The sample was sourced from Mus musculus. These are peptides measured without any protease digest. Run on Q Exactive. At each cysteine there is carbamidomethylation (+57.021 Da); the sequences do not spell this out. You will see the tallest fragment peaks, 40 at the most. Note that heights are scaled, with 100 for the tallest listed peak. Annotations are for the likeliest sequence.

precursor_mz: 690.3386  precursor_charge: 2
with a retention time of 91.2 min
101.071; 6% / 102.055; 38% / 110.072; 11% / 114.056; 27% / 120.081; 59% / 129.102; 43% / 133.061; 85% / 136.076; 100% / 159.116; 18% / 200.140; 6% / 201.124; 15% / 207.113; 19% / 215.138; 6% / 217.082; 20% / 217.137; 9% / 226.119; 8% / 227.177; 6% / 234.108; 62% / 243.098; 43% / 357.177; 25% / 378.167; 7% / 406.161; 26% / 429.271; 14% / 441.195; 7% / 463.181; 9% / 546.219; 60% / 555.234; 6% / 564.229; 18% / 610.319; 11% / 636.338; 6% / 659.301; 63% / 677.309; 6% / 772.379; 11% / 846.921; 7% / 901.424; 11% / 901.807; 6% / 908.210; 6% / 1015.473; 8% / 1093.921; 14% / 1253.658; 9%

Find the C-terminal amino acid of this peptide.
N (asparagine).

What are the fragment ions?
133.061: y1 +N
234.108: y2 +T
114.056: b1 +[Acetyl]-A
243.098: b2 +E
406.161: b3 +Y
463.181: b4 +G
564.229: b5 +T
677.309: b6 +L
217.082: y2-NH3
546.219: b5-H2O
659.301: b6-H2O
772.379: b7-H2O
901.424: b8-NH3
1015.473: b9-H2O
378.167: a3
215.138: int(TL)
227.177: int(LL)
357.177: int(LQD)
101.071: immonium Q
102.055: immonium E
136.076: immonium Y

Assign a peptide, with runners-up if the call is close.
* [Acetyl]-AEYGTLLQDLTN (99%)